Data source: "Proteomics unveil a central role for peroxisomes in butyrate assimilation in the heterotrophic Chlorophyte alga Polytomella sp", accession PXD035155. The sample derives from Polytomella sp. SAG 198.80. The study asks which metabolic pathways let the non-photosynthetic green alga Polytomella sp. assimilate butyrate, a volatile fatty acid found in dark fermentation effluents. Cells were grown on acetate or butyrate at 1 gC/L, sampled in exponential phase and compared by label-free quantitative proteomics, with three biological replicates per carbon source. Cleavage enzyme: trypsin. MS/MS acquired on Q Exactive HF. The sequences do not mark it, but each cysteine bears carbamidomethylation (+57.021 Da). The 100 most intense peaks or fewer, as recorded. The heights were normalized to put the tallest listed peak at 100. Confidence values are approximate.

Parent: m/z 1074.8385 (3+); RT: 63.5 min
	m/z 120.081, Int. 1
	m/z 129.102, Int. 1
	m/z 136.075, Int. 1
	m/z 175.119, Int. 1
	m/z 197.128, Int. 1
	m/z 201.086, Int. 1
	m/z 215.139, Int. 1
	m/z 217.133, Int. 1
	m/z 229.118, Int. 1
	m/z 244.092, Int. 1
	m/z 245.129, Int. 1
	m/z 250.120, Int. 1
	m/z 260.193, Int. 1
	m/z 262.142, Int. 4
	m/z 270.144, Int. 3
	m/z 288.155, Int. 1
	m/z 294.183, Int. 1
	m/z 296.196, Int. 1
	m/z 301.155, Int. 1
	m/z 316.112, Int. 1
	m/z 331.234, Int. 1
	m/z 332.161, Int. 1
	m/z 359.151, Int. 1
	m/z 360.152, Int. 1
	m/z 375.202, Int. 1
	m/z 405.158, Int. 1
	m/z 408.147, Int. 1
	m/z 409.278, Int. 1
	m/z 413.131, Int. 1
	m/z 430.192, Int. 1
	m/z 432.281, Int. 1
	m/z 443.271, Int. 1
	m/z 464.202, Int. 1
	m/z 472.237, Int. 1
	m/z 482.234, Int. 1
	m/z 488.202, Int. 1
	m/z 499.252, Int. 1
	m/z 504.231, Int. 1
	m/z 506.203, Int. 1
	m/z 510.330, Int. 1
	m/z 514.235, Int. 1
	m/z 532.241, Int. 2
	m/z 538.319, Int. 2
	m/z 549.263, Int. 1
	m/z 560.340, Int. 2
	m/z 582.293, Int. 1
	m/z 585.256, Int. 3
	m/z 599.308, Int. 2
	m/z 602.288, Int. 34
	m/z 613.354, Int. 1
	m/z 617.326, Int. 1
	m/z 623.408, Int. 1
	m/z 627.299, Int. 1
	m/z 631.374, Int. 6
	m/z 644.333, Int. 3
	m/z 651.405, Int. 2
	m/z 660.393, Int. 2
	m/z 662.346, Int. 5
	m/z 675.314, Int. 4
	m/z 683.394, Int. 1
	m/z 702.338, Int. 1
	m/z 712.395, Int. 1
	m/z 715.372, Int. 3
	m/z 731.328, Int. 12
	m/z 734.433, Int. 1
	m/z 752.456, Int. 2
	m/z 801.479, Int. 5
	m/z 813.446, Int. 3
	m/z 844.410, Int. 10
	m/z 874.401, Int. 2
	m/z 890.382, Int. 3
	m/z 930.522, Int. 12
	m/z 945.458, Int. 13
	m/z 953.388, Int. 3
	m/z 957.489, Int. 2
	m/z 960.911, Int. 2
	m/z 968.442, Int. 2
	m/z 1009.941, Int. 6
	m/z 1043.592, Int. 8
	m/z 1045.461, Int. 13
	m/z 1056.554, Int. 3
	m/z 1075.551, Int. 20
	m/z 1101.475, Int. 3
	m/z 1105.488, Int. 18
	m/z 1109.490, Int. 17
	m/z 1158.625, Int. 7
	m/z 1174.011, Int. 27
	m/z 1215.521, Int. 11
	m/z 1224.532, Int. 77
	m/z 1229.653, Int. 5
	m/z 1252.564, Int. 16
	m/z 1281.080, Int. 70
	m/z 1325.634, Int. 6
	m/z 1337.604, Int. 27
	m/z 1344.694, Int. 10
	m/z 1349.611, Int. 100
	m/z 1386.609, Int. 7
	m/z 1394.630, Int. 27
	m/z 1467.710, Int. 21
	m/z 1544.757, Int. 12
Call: SSLFNLLTEQAVAAENYPFCTIEPNESR and a sodium ion in place of a proton (+21.982 Da), position not fixed by the fragments
ID confidence: 0.90
Identified fragments: {"120.081": "F immonium", "136.075": "Y immonium", "175.119": "y1", "197.128": "int LT-H2O", "215.139": "int LT", "217.133": "int PF-CO", "244.092": "int NE", "245.129": "int PF", "270.144": "b3-H2O", "288.155": "b3", "375.202": "int LFN", "405.158": "int PFC", "408.147": "int AAE(na)N", "430.192": "int TEQA", "472.237": "int LTEQ", "488.202": "y4-NH3", "506.203": "int PFCT", "532.241": "b5-NH3", "549.263": "b5", "585.256": "y5-NH3", "602.288": "y5", "644.333": "b6-H2O", "662.346": "b6", "675.314": "y11++", "731.328": "y6", "844.410": "y7", "945.458": "y8", "1009.941": "y17++", "1045.461": "y18++", "1105.488": "y9", "1109.490": "y19++", "1174.011": "y20++", "1215.521": "y21-H2O++", "1224.532": "y21++", "1252.564": "y10", "1281.080": "y22++", "1337.604": "y23++", "1349.611": "y11", "1394.630": "y24++"}